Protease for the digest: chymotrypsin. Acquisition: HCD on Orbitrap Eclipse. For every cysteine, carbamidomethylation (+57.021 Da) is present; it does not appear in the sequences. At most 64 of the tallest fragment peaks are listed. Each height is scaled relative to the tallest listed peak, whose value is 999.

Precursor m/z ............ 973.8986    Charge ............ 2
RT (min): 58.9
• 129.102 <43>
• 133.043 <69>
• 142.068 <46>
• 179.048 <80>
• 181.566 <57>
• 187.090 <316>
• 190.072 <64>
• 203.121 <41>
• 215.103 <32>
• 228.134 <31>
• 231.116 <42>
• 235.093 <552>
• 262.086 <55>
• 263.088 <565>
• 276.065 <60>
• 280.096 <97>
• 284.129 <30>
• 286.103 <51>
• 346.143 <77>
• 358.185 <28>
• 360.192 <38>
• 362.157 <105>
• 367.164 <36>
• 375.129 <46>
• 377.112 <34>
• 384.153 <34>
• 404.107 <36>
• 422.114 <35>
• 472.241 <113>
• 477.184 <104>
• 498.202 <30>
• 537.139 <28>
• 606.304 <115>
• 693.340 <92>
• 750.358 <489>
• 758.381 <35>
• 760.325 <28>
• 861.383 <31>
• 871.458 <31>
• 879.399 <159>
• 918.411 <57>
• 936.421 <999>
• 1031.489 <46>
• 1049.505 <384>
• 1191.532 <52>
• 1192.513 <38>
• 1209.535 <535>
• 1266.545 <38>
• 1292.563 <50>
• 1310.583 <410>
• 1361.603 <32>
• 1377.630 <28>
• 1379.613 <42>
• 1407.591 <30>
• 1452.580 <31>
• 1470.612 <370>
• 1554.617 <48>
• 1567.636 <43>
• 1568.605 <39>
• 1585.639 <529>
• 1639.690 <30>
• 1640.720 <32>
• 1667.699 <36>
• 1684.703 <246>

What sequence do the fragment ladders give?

Neutral precursor mass: 1945.783 Da, from m/z 973.8986 at charge 2+.

Reading the y ions from the C-terminus, with water plus a proton (19.018) as the start:
y1 179.048: +160.030 = C(+57.02)
y2 280.096: +101.048 = T
y? 606.304: +326.208 = residues not identified by this step
y? 693.340: +87.036 = S
y? 750.358: +57.018 = G
y? 879.399: +129.041 = E
y? 936.421: +57.022 = G
y? 1049.505: +113.084 = L/I
y? 1209.535: +160.030 = C(+57.02)
y? 1310.583: +101.048 = T
y? 1470.612: +160.029 = C(+57.02)
y? 1585.639: +115.027 = D
y? 1684.703: +99.064 = V
Gap between the last y ion and the whole peptide (MH+): 262.09 = a gap that could be D + F, or M + M

Stepping through the b ions from the N-terminus, beginning from a proton (1.007):
b2 263.088: +262.081 = a gap that could be D + F, or D + M(+15.99), or M + M
b3 362.157: +99.069 = V
b4 477.184: +115.027 = D
b? 1554.617: +1077.433 = residues not identified by this step
b? 1667.699: +113.082 = L/I
Step from the final b ion to the whole peptide (MH+ - H2O): 261.08 = a gap that could be C(+57.02) + T, or M(+15.99) + N

From b 1554.617, y 606.304 and the neutral mass: 213.12 = a gap that could be G + R, or N + V

Sequence with mass gaps: <262.081>VDCTCLGEGS<213.12>LTC. Any L could be I.

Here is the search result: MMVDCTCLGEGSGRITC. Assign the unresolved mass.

MM weighs 262.081, for the gap of 262.081.
GR weighs 213.123, for the gap of 213.12.
Calculated mass 1945.782 Da; observed 1945.783 Da.

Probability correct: 0.99
Ions assigned:
- y9, 936.421
- b2, 263.088
- a2, 235.093
- y11, 1209.535
- y14, 1585.639
- y7, 750.358
- y12, 1310.583
- y10, 1049.505
- y13, 1470.612
- y15, 1684.703
- y8, 879.399
- y5, 606.304
- b3, 362.157
- b4, 477.184
- y2, 280.096
- y6, 693.340
- y1, 179.048
- internal MVD, 346.143
- imm(C(cam)), 133.043
- internal DC, 276.065
- y9-H2O, 918.411
- y2-H2O, 262.086
- y11-H2O, 1191.532
- y12-H2O, 1292.563
- b14, 1554.617
- y10-H2O, 1031.489
- y14-H2O, 1567.636
- internal MV, 231.116
- internal MV-CO, 203.121
- y14-NH3, 1568.605
- y11-NH3, 1192.513
- b15, 1667.699
- internal CTC-H2O, 404.107
- internal CTC, 422.114
- internal DCT, 377.112
- internal VD, 215.103
- y8-H2O, 861.383
- internal GSGR, 358.185